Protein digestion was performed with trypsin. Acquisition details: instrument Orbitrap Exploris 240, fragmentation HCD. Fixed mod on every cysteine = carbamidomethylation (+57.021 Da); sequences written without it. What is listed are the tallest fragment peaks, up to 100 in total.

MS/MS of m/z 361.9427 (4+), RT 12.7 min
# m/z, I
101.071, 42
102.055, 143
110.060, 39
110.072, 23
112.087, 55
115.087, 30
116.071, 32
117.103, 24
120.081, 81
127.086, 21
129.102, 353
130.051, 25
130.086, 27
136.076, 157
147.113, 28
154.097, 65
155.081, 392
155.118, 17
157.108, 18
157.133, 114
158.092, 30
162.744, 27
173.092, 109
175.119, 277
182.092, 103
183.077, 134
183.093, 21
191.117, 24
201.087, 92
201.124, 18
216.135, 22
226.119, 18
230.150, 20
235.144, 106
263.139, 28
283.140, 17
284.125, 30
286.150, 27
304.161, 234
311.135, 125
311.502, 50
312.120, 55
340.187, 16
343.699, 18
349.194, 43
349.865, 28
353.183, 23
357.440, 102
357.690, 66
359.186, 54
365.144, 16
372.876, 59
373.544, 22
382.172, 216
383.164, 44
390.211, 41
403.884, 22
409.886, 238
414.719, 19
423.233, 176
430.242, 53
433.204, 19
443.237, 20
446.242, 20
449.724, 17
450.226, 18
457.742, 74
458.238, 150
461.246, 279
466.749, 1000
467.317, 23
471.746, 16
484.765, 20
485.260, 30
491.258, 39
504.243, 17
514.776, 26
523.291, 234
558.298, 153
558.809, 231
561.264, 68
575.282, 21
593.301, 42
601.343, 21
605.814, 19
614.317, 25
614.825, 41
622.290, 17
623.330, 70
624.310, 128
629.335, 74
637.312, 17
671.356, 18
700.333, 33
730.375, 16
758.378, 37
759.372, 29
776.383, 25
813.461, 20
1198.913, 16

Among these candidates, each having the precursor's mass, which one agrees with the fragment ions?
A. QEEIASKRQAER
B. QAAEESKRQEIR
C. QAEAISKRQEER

QAEAISKRQEER, candidate C.

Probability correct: 0.99
Peak identities: [(175.119, "y1+"), (304.161, "y2+"), (433.204, "y3+"), (561.264, "y4+"), (359.186, "y5++"), (423.233, "y6++"), (466.749, "y7++"), (311.502, "y7+++"), (523.291, "y8++"), (349.194, "y8+++"), (558.809, "y9++"), (372.876, "y9+++"), (623.330, "y10++"), (157.108, "y1-H2O+"), (158.092, "y1-NH3+"), (286.150, "y2-H2O+"), (700.333, "y5-NH3+"), (414.719, "y6-NH3++"), (457.742, "y7-H2O++"), (458.238, "y7-NH3++"), (514.776, "y8-NH3++"), (182.092, "b2-H2O+"), (183.077, "b2-NH3+"), (311.135, "b3-H2O+"), (312.120, "b3-NH3+"), (382.172, "b4-H2O+"), (101.071, "a1+"), (357.440, "prec-H2O++++"), (357.690, "prec-NH3++++"), (173.092, "AE-CO internal"), (201.087, "AE internal"), (201.124, "IS internal"), (216.135, "SK internal"), (102.055, "imm(E)"), (112.087, "imm(R-NH3)"), (183.093, "b2-H2O+ M+1")]